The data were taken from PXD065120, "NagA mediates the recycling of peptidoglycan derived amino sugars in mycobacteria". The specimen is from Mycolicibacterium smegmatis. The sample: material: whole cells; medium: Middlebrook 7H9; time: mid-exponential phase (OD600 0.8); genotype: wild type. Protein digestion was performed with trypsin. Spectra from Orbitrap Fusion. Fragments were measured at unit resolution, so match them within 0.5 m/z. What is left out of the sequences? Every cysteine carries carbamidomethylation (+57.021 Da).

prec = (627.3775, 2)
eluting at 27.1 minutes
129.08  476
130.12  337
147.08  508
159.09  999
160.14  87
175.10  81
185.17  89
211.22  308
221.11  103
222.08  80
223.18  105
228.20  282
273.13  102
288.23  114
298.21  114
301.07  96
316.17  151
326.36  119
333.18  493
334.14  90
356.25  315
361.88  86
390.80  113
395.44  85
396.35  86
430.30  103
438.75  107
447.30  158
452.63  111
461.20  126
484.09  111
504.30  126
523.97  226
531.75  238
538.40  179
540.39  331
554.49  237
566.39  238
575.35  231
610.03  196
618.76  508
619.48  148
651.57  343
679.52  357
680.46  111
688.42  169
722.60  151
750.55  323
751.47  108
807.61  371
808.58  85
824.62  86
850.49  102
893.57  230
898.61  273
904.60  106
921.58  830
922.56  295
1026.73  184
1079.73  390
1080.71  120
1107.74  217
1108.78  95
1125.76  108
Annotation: 159.09: Imm-W; 921.58: b_9; 147.08: y_1; 618.76: prec-H2O++; 333.18: y_2; 129.08: y_1-H2O; 807.61: b_8; 679.52: b_6; 750.55: b_7; 356.25: b_3; 211.22: b_2-NH3; 922.56: b_9 13C; 228.20: b_2; 898.61: y_8; 566.39: b_5; 554.49: b_10++; 575.35: y_5; 893.57: a_9; 1107.74: b_10; 1026.73: y_9; 538.40: a_5; 688.42: y_6; 447.30: y_3; 722.60: a_7; 316.17: y_2-NH3; 504.30: y_4; 288.23: y_5++; 680.46: b_6 13C; 751.47: b_7 13C; 904.60: b_9-NH3; 430.30: y_3-NH3; 1108.78: b_10 13C; 808.58: b_8 13C
Proposed sequence: ARKPLIAGNWK - confident, 99%
Monoisotopic mass: 1252.7404 Da
Backbone bonds with an ion: 8 of 10
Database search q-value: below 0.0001
Protein: Triosephosphate isomerase (tpiA, A0QWW4)
Position in protein: 2-12
Observed mass: 1252.740 Da
Stretches of unproven order: A1-R2, P4-L5